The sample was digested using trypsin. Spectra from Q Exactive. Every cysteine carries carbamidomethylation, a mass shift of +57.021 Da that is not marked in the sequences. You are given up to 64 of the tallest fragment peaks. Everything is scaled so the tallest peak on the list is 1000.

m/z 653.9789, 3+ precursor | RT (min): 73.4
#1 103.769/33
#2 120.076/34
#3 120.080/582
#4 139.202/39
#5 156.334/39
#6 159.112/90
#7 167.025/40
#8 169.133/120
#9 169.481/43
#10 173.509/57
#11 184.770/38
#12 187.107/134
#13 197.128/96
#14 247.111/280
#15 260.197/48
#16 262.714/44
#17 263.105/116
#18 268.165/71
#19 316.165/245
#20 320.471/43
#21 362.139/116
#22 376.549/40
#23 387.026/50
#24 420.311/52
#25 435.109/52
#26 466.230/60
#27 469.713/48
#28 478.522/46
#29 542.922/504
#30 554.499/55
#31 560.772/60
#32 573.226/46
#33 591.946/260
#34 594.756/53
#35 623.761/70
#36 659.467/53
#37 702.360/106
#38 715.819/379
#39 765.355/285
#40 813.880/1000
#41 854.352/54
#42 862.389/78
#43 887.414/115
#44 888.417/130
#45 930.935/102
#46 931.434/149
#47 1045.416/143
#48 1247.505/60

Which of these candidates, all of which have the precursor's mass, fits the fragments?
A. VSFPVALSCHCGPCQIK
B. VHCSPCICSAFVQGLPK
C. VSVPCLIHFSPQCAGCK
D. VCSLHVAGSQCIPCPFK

A, sequence VSFPVALSCHCGPCQIK.

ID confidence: 0.99
Peak assignments:
immonium F	120.080
a(2)	159.112
int PV-CO	169.133
b(2)	187.107
int PV	197.128
y(2)	260.197
int PVA	268.165
b(3)-H2O	316.165
y(14)(3+)	542.922
y(15)(3+)	591.946
y(10)(2+)	623.761
y(6)	702.360
y(12)(2+)	715.819
y(13)(2+)	765.355
y(14)(2+)	813.880
y(7)	862.389
y(15)(2+)	887.414
y(16)(2+)	930.935
y(16)(2+) M+1	931.434